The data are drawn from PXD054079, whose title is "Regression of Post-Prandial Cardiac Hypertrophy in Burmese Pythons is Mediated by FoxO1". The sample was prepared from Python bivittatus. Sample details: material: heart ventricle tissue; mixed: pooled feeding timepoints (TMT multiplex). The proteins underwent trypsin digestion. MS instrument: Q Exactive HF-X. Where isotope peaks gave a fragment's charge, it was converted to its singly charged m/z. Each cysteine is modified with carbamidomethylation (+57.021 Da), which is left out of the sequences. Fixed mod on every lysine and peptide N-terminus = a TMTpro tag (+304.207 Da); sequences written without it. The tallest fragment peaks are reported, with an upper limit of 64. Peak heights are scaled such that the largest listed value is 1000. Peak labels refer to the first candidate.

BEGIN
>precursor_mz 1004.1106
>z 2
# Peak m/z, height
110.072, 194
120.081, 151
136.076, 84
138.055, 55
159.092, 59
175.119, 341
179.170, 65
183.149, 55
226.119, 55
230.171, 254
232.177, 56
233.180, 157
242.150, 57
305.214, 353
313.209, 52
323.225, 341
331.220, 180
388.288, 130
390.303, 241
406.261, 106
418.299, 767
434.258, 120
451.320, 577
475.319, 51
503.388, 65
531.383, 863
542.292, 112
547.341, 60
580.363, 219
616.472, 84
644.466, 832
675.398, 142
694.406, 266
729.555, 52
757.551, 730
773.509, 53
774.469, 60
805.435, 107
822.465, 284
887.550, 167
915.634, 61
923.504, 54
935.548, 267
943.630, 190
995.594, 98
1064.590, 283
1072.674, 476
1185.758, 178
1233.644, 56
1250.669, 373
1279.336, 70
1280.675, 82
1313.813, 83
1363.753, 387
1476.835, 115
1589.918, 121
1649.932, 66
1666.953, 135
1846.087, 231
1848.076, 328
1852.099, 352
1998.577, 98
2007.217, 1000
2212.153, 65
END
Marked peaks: 2007.217 precursor, 531.383 b2, 644.466 b3, 418.299 b1, 757.551 b4, 451.320 y1, 1072.674 b6, 1363.753 y8, 1250.669 y7, 305.214 tag ion, 822.465 y4, 1064.590 y6, 935.548 y5, 694.406 y3, 390.303 a1, 580.363 y2, 943.630 b5, 1185.758 b7, 1589.918 y10, 1476.835 y9, 805.435 y4-NH3, 995.594 precursor-NH3^2+, 616.472 a3, 1313.813 b8, 503.388 a2, 915.634 a5, 159.092 W immonium, 242.150 IQ internal, 1233.644 y7-NH3, 729.555 a4
Likeliest peptide: LLILWEIQNEK (0.99)
Modifications: only the fixed ones
Elemental formula: C82[13C]14H157N17[15N]4O24
Calculated monoisotopic mass: 2006.2061 Da
Error: +0.3 ppm
Explained intensity: 67%
Bonds covered: 10 of 10
Taxon: Python bivittatus
Measured neutral mass: 2006.207 Da
Order taken from the database: none